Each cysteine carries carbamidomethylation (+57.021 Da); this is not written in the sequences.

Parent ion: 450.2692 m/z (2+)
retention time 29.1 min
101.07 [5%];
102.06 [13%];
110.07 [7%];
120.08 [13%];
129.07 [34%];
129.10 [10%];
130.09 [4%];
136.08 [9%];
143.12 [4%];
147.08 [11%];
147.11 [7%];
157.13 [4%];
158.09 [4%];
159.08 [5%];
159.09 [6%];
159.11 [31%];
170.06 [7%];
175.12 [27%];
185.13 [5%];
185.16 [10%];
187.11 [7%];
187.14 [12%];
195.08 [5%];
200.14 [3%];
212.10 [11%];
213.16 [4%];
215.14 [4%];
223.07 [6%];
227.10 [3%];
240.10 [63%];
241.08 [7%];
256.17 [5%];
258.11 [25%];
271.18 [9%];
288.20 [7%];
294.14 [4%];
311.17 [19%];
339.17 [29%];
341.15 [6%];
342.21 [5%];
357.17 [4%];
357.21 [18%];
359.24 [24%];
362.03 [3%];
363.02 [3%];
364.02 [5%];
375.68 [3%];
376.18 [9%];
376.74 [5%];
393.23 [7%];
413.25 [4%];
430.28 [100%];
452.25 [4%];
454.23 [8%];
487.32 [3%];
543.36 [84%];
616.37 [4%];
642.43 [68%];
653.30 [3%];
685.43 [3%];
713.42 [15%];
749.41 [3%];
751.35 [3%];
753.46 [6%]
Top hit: EQVIAALR (99%)
Chemical formula: C39H70N12O12 | Theoretical neutral mass: 898.5236 Da | Precursor mass error: +0.3 ppm | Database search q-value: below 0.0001 | Protein's organism: Homo sapiens | Neutral mass: 898.524 Da
Peak annotations: {"101.07": "imm. Q", "102.06": "a_1", "157.13": "int IA-CO", "158.09": "y_1-NH3", "175.12": "y_1", "185.13": "int IA", "185.16": "int VI-CO", "213.16": "int VI", "240.10": "b_2-H2O", "241.08": "b_2-NH3", "256.17": "int IAA", "258.11": "b_2", "271.18": "y_2-NH3", "288.20": "y_2", "339.17": "b_3-H2O", "342.21": "y_3-NH3", "357.17": "b_3", "359.24": "y_3", "413.25": "y_4-NH3", "430.28": "y_4", "452.25": "b_4-H2O", "543.36": "y_5", "642.43": "y_6", "753.46": "y_7-NH3"}

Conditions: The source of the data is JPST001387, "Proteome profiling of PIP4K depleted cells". Sampled organism(s): Homo sapiens. Experimental condition: strain: U2OS; material: cells. Proteolysis was carried out with trypsin. The peptides were measured on Q Exactive.